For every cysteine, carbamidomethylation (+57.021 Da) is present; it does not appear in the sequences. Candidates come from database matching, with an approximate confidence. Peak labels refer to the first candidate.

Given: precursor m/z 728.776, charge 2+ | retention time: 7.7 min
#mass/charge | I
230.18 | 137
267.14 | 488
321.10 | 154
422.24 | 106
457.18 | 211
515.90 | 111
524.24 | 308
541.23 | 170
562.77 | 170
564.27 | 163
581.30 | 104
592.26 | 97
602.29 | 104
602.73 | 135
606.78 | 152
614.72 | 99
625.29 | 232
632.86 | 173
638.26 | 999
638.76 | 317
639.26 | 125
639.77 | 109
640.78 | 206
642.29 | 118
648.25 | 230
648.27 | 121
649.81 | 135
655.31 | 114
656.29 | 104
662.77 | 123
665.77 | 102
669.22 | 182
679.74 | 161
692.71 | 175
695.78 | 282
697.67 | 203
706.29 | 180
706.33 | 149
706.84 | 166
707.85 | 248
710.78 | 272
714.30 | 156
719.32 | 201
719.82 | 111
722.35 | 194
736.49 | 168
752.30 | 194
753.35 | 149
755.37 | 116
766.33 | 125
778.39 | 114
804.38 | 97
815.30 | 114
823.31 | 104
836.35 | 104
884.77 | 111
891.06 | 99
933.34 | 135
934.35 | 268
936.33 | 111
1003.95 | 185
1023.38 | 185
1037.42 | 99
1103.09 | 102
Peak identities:
457.18: y(3)+ +CDY
933.34: y(7)+
267.14: b(2)+ +HE
524.24: b(5)+ +AAD
625.29: b(6)+ +T
638.26: b(11)++
815.30: y(6)-NH3+
823.31: b(8)-NH3+
719.82: parent-H2O++
ID: HEAADTKSCCDY
Chance of being right: 99%
Alternative assignments: none in contention
Intensity explained: 24%; Bonds covered: 5 of 11; Source protein: Dihydropyrimidinase-related protein 1 (CRMP1, Q14194); Taxon: Homo sapiens

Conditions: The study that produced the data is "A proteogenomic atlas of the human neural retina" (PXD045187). The material is from Homo sapiens. Recorded for this sample: material: neural retina; clinical group: healthy (no visual impairment). Digested with chymotrypsin. The peptides were measured on timsTOF Pro 2. MS2 resolution: low (0.5 m/z tolerance).